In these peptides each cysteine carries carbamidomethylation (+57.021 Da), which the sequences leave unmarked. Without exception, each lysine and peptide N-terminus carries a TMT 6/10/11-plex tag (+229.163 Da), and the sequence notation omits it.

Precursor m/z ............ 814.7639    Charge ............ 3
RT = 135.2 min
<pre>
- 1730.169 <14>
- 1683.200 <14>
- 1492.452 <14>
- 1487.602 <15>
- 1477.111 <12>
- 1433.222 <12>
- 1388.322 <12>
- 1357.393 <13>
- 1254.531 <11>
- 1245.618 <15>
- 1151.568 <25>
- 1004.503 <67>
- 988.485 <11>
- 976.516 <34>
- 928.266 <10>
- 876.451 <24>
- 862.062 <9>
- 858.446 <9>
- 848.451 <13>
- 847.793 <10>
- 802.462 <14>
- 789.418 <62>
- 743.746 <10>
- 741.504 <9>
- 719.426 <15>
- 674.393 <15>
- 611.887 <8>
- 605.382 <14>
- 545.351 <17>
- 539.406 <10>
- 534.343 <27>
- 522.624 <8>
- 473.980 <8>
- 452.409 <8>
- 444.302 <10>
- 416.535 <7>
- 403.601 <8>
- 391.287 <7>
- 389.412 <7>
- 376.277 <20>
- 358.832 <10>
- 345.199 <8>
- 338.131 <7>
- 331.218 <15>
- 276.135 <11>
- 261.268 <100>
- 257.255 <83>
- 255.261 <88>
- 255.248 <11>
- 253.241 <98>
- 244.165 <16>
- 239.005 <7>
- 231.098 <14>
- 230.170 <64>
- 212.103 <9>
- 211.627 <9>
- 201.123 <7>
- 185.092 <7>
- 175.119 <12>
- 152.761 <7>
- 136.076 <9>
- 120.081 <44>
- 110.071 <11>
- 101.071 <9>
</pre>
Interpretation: TITEDSQFQTELTNAGTK - near certain, 99%
Mods: only the fixed ones | Elemental formula: C99[13C]8H174N24[15N]2O38 | Monoisotopic mass: 2441.2691 Da | Explained intensity: 39% | Bonds covered: 12 of 17 | Protein match: Thioredoxin-like protein 1 (MGAL_10B070038, A0A8B6BNP8) | Organism: Mytilus galloprovincialis | Neutral mass: 2441.270 Da | Order not shown by the fragments: Q9-T13, G16-T17
Peak assignments:
  1004.503 b7+
  230.170 intact tag
  789.418 b5+
  120.081 immonium F
  976.516 a7+
  534.343 y3+
  1151.568 b8+
  876.451 b6+
  376.277 y1+
  545.351 b3+
  719.426 y5+
  674.393 b4+
  331.218 b1+
  605.382 y4+
  802.462 y6-H2O+
  848.451 a6+
  444.302 b2+
  858.446 b6-H2O+
  101.071 immonium Q

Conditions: The sample was sourced from Mytilus galloprovincialis. Experimental condition: run type: fraction series; material: gills; mixed conditions: control, solvent control (acetone) and TDCPP 10 µg/L at 7 and 28 days; extract: high pH reversed-phase peptide fraction; fraction: fraction 4. Protease: trypsin. The instrument used was LTQ Orbitrap Elite.